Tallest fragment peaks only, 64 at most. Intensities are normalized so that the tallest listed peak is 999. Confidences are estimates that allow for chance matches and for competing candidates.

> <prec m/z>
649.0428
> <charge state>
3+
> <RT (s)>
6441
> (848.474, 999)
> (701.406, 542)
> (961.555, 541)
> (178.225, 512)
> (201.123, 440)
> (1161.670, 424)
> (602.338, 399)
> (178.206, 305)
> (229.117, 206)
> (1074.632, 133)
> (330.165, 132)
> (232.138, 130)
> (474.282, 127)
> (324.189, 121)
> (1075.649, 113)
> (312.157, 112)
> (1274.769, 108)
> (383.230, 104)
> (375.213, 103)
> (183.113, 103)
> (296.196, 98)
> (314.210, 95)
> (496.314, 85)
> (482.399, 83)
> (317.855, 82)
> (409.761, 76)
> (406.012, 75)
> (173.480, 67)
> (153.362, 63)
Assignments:
ion	m/z
y_6	848.47
y_5	701.41
y_7	961.56
a_2	201.12
y_9	1161.67
y_4	602.34
b_2	229.12
y_8	1074.63
IES internal	330.17
y_2	232.14
y_3	474.28
b_3-H2O	324.19
IES-H2O internal	312.16
y_10	1274.77
a_3	314.21
Proposed peptide: EVIESLLSLLFVQK(+114.04)GR (very high)
Modified residues: a diglycine remnant of ubiquitin on K14
Theoretical neutral mass: 1944.1044 Da
Precursor mass error: +1.1 ppm
Share of listed intensity explained: 71%
Backbone bonds with an ion: 10 of 15
Residues the ladder does not order: E1-V2, I3-L6, G15-R16

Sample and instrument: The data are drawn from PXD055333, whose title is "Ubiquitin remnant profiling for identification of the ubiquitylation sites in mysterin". The sample comes from Homo sapiens. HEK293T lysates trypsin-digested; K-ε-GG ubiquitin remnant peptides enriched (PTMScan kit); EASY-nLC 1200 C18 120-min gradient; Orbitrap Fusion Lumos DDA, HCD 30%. The sample: strain: HEK293T; material: cells; genotype: mysterin RING finger and RZ finger mutant (H4014N/H4509A) overexpression; extract: K-ε-GG ubiquitin remnant peptide enrichment. The enzyme used for digestion was trypsin. Data were collected with HCD fragmentation on Orbitrap Fusion Lumos.